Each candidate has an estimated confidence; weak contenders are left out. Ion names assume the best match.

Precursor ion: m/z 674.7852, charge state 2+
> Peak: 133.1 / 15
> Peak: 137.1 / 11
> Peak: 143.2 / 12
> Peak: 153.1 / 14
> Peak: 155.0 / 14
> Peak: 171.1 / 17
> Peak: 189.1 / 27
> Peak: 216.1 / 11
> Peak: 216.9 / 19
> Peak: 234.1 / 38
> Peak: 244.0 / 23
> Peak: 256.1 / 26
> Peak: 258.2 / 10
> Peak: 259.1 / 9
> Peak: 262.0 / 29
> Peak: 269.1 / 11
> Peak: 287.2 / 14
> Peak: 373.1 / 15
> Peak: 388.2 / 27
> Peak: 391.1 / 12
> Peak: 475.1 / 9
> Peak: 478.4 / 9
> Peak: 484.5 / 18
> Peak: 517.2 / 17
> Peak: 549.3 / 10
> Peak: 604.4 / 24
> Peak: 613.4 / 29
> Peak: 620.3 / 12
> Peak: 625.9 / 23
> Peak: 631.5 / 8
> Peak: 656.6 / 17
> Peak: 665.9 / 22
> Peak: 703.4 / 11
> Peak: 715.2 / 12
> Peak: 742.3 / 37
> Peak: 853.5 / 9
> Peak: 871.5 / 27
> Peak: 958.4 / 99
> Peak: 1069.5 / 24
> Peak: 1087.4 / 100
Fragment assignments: 155.0 [y1 +K[Label:13C(6)15N(2)]]; 256.1 [y2 +T]; 484.5 [y4 +EV]; 613.4 [y5 +E]; 742.3 [y6 +E]; 871.5 [y7 +E]; 958.4 [y8 +S]; 1087.4 [y9 +E]; 262.0 [b2 +C[Carbamidomethyl]T]; 391.1 [b3 +E]; 137.1 [y1-H2O]; 1069.5 [y9-H2O]; 244.0 [b2-H2O]; 373.1 [b3-H2O]; 133.1 [a1]; 234.1 [a2]; 665.9 [parent-H2O 2+]
Best match: C[Carbamidomethyl]TESEEEEVTK[Label:13C(6)15N(2)]
How sure: confident
Mods: carbamidomethylation on C1 and a heavy SILAC label on K11
Precursor mass error: -2.4 ppm
Cleavages seen: 8 of 10
Protein's organism: Homo sapiens
Order not fixed by the main ion series: C1-T2, E8-V9

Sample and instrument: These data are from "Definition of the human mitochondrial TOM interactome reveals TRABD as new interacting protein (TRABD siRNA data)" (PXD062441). Organism: Homo sapiens. The sample: strain: HEK293 Flp-In T-REx; material: whole cell lysate; medium: SILAC DMEM high glucose with 10% dialyzed FBS; time: 72 h after siRNA transfection; silac mix: TRABD siRNA versus non-targeting siRNA. Peptides were produced with trypsin as the protease. Instrument = Orbitrap Ascend; fragmentation = HCD. Fragments were measured at unit resolution, so match them within 0.5 m/z.